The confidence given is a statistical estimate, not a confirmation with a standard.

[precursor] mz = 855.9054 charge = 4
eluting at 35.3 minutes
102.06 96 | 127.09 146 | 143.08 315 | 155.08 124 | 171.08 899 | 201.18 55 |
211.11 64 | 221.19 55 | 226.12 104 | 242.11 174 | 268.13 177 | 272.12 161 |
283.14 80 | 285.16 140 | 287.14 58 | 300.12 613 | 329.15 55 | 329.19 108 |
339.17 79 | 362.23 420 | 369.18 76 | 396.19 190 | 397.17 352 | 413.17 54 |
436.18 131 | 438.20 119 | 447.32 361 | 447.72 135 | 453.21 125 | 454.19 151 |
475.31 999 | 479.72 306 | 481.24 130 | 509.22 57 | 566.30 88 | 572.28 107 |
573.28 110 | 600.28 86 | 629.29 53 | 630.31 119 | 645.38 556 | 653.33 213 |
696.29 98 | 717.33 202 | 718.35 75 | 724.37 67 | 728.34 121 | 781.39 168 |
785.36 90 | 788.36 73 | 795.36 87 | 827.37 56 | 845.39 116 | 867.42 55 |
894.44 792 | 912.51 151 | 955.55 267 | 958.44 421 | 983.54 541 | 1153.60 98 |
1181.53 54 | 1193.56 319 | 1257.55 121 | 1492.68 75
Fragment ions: y3 at 329.19, y5 at 573.28, y5++ at 287.14, y6 at 630.31, y7 at 717.33, y8 at 788.36, y9 at 845.39, y10 at 958.44, y10++ at 479.72, y13 at 1257.55, y13++ at 629.29, y17++ at 827.37, b1 at 362.23, b2 at 475.31, b4 at 645.38, b7 at 912.51, b8 at 983.54, b10 at 1153.60, y6-CH4SO at 566.30, y7-CH4SO at 653.33, y8-CH4SO at 724.37, y9-CH4SO at 781.39, y10-CH4SO at 894.44, y10-CH4SO++ at 447.72, y13-CH4SO at 1193.56, y17-CH4SO++ at 795.36, a2 at 447.32, a8 at 955.55, P(+15.99)GA internal at 242.11, P(+15.99)GP internal at 268.13, GPQ internal at 283.14, P(+15.99)GE internal at 300.12, P(+15.99)GAS internal at 329.15, PP(+15.99)GA internal at 339.17, P(+15.99)GPQ internal at 396.19, PP(+15.99)GE internal at 397.17, P(+15.99)GPP(+15.99)G internal at 438.20, P(+15.99)GPQG internal at 453.21, P(+15.99)GPQGF internal at 600.28, imm E at 102.06
Ranked matches:
1. (+304.21)-GLP(+15.99)GPP(+15.99)GAP(+15.99)GPQGFQGPP(+15.99)GEP(+15.99)GEP(+15.99)GASGPM(+15.99)GPR, doubtful
2. (+304.21)-GLP(+15.99)GPP(+15.99)GAP(+15.99)GPQGFQGPP(+15.99)GEP(+15.99)GEP(+15.99)GASGP(+15.99)MGPR, doubtful
Positional isomers that this scan does not fully resolve.

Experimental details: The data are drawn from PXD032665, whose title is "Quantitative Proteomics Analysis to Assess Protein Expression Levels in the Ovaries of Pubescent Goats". The material is from Capra hircus. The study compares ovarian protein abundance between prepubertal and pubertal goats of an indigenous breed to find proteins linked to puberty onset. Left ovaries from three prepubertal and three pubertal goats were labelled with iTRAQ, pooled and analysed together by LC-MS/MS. The sample: strain: Anhui white goat; material: ovary; itraq mix: prepubertal and pubertal ovaries. The digesting enzyme was trypsin. Instrument used: Q Exactive HF.